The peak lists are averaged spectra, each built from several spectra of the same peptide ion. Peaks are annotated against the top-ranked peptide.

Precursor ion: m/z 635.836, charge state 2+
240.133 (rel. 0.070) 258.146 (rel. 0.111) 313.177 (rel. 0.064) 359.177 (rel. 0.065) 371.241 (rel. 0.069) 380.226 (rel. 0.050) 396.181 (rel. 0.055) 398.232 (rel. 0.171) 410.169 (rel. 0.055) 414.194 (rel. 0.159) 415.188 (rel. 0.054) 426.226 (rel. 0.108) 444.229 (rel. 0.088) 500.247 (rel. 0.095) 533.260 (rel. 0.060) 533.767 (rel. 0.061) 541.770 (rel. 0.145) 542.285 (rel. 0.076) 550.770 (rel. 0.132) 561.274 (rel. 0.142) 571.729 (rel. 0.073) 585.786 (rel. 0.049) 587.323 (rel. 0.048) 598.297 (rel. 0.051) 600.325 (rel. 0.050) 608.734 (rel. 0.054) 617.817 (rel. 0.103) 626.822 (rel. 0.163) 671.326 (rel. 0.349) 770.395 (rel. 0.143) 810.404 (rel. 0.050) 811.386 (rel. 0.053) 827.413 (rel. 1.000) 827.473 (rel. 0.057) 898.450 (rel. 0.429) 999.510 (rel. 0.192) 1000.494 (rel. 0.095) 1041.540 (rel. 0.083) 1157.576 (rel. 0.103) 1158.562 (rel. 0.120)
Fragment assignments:
| m/z | ion |
|---|---|
| 240.133 | EK-H2O internal |
| 258.146 | EK internal |
| 313.177 | KPS internal |
| 396.181 | y4-H2O |
| 414.194 | y4 |
| 426.226 | b5-H2O |
| 444.229 | b5 |
| 500.247 | y10^2+ |
| 541.770 | y11-H2O^2+ |
| 542.285 | y5 |
| 550.770 | y11^2+ |
| 561.274 | b12-NH3^2+ |
| 600.325 | b7 |
| 626.822 | p-H2O^2+ |
| 671.326 | y6 |
| 770.395 | y7 |
| 810.404 | y8-NH3 |
| 827.413 | y8 |
| 898.450 | y9 |
| 999.510 | y10 |
| 1041.540 | b11 |
| 1157.576 | y12 |
| 1158.562 | y12 13C |
Proposed peptide: IGTTAGVEKPSPN (near certain, 99%)
PTMs: none
Molecular formula: C54H91N15O20
Theoretical neutral mass: 1269.6565 Da
Bond coverage: 10 of 12
Order not fixed by the main ion series: P10-S11, P12-N13

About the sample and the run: The material is from Zea mays. Precursors were fragmented using CID.